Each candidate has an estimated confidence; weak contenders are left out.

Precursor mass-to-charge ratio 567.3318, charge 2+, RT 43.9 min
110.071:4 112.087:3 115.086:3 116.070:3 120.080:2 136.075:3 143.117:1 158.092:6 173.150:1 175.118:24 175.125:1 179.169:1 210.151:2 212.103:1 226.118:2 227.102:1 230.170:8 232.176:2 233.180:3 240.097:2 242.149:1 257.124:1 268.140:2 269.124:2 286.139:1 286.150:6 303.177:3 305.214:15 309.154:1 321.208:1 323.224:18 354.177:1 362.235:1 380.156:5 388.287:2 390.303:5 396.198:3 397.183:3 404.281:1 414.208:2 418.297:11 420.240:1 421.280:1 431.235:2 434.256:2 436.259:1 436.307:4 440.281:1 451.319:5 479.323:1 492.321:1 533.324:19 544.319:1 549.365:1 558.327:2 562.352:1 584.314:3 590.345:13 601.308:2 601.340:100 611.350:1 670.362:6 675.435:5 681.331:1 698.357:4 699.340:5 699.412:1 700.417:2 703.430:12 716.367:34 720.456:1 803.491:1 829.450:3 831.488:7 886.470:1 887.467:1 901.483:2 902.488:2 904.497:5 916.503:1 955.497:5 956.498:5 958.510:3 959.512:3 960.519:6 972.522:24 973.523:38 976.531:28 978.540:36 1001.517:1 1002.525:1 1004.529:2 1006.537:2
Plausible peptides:
1. [TMTpro]-LDGLQQR | 99%
Chemical formula: C42[13C]7H85N13[15N]2O15
Calculated mass: 1132.6525 Da
Explained intensity: 51%
Cleavages seen: 6 of 6
Protein match: Protein Niban 2 (NIBAN2, Q96TA1)
Protein positions: 414-420
Protein's organism: Homo sapiens
Neutral mass: 1132.649 Da
Order not fixed by the main ion series: none
Assigned peaks: y5 601.340 | y6 716.367 | y1 175.118 | b2 533.324 | tag ion 305.214 | b3 590.345 | b4 703.430 | b1 418.297 | b5 831.488 | y1-NH3 158.092 | y2-NH3 286.150 | a4 675.435 | a1 390.303 | y6-NH3 699.340 | y6-H2O 698.357 | y5-NH3 584.314 | immonium R-NH3 112.087 | y2 303.177 | y3-NH3 414.208 | y3 431.235 | precursor-H2O²⁺ 558.327 | internal LQ 242.149 | y4 544.319 | internal QQ 257.124 | a5 803.491 | a3 562.352 | internal DGL 286.139

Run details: The sample derives from Homo sapiens. The protease here was trypsin. Instrument: Orbitrap Exploris 480 (fragmentation by HCD).